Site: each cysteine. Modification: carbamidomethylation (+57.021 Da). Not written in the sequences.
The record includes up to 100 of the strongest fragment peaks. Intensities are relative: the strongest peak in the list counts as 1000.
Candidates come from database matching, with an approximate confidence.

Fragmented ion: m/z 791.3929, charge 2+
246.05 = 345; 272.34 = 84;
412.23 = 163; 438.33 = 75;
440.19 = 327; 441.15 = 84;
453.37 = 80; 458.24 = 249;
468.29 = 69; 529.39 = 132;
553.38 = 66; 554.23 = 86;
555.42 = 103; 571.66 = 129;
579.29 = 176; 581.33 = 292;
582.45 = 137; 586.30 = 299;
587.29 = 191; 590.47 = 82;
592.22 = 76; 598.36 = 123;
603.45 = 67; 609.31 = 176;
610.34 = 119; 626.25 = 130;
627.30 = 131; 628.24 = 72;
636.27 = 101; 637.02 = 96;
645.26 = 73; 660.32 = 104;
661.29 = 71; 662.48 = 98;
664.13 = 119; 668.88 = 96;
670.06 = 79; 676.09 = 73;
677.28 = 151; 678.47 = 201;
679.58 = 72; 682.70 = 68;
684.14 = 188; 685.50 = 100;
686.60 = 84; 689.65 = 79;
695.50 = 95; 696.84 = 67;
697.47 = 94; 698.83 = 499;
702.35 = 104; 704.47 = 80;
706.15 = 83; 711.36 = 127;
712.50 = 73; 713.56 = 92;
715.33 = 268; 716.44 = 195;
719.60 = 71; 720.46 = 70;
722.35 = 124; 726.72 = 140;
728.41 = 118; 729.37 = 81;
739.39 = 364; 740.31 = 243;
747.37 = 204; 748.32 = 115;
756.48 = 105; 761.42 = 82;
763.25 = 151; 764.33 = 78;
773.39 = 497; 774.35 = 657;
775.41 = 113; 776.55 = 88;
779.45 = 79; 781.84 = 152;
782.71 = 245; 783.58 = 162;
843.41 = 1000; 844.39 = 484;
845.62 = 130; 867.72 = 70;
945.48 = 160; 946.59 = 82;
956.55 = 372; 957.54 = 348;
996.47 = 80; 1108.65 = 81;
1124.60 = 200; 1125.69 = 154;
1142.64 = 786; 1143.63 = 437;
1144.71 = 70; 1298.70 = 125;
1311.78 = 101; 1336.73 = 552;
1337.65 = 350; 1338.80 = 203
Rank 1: WPGVWIGAEGAPDAR
Certainty: 99%
Calculated mass: 1580.7736 Da; Share of listed intensity explained: 44%; Bond coverage: 10 of 14; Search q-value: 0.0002; Protein: Octanoyltransferase (lipB, Q9X6X4); Location: 131-145; Measured neutral mass: 1580.771 Da; Residues the ladder does not order: G3-V4, G7-A8, P12-D13, A14-R15
Interpreted peaks: 246.05 is y2 | 458.24 is y4 | 529.39 is y5 | 586.30 is y6 | 715.33 is y7 | 843.41 is y9 | 956.55 is y10 | 1142.64 is y11 | 1298.70 is y13 | 698.83 is y14++ | 440.19 is b4 | 626.25 is b5 | 739.39 is b6 | 996.47 is b9 | 1124.60 is b11 | 1336.73 is b13 | 412.23 is a4 | 598.36 is a5 | 711.36 is a6 | 441.15 is b4 isotope | 844.39 is y9 isotope | 1125.69 is b11 isotope | 1143.63 is y11 isotope | 1337.65 is b13 isotope

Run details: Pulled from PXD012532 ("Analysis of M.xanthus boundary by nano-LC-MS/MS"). The specimen is from Myxococcus xanthus DK 1622. Sample conditions: strain: DK1622; material: colony cells from interaction zone; medium: CTT agar (1.5%); pairing: wild type with wild type (non-boundary); genotype: wild type. Enzyme: trypsin. The instrument was LTQ Orbitrap Velos, and the fragmentation method was CID. Fragment tolerance: 0.5 m/z.